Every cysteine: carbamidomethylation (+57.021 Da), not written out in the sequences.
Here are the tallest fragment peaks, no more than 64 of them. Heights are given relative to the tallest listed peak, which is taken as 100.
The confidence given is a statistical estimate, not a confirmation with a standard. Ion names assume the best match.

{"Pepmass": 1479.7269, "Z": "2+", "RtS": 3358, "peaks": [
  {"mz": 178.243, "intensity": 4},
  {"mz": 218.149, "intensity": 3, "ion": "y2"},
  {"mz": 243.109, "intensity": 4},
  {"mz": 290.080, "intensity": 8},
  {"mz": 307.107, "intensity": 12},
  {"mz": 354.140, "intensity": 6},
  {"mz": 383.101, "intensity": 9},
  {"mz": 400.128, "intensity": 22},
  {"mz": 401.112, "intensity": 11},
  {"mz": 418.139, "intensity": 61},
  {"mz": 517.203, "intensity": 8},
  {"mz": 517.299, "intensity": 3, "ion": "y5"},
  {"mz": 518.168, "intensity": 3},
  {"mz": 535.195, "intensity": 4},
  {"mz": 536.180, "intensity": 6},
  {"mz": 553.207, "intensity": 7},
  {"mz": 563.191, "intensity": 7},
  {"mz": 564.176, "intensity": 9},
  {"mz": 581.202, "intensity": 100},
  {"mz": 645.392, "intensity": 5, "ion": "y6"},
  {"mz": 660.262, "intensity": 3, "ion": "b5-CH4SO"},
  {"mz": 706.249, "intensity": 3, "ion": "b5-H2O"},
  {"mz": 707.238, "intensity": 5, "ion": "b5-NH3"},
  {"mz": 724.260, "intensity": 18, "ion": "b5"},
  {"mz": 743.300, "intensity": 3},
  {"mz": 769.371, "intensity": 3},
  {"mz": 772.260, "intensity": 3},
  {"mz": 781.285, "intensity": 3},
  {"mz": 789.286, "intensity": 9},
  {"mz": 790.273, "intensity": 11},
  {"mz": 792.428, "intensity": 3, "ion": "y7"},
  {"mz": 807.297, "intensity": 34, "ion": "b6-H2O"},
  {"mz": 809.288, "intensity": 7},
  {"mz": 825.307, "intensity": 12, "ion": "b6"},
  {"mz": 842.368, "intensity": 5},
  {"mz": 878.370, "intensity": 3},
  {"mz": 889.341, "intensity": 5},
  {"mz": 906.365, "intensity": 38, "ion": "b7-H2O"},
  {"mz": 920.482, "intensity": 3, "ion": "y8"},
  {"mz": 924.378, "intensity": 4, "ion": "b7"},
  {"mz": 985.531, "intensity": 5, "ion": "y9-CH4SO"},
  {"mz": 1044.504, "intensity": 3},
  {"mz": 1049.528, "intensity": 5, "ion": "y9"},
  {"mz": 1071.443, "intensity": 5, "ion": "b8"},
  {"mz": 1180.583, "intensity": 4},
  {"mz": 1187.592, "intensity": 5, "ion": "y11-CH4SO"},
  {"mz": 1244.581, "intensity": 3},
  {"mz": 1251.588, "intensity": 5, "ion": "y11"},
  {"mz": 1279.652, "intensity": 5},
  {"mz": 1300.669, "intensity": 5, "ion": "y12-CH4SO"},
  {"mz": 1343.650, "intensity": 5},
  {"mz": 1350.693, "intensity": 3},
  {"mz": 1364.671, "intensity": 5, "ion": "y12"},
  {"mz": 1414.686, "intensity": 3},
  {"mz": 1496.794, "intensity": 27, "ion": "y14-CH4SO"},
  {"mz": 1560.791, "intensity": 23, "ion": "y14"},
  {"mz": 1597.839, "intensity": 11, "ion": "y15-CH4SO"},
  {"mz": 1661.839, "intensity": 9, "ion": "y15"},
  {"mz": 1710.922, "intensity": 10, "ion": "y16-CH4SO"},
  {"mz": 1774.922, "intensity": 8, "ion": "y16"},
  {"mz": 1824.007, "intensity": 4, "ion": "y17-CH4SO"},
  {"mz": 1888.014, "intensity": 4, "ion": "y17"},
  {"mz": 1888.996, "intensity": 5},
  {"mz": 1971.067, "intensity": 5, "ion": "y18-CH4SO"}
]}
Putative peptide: (+42.01)-M(+15.99)NQYETVFILTPVLSDEQM(+15.99)KEAVAK (prob. 0.99)
PTMs: acetylation on the N-terminus, oxidation on M1 and oxidation on M19 | Error: -0.3 ppm | Matched intensity: 43% | From protein: Small ribosomal subunit protein bS6 (rpsF, A0A0H5BL28) | Position in protein: 1-25 | Order not fixed by the main ion series: M1-E5, P12-V13, S15-D16, E21-V23, A24-K25

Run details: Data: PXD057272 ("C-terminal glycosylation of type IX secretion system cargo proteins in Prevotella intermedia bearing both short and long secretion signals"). The specimen is from Prevotella intermedia ATCC 25611 = DSM 20706. Experimental condition: strain: ATCC 25611; medium: brain-heart infusion and tryptic soy broth with hemin, vitamin K and cysteine; time: 24 h growth. The protease here was trypsin. Acquired on Orbitrap Fusion Lumos.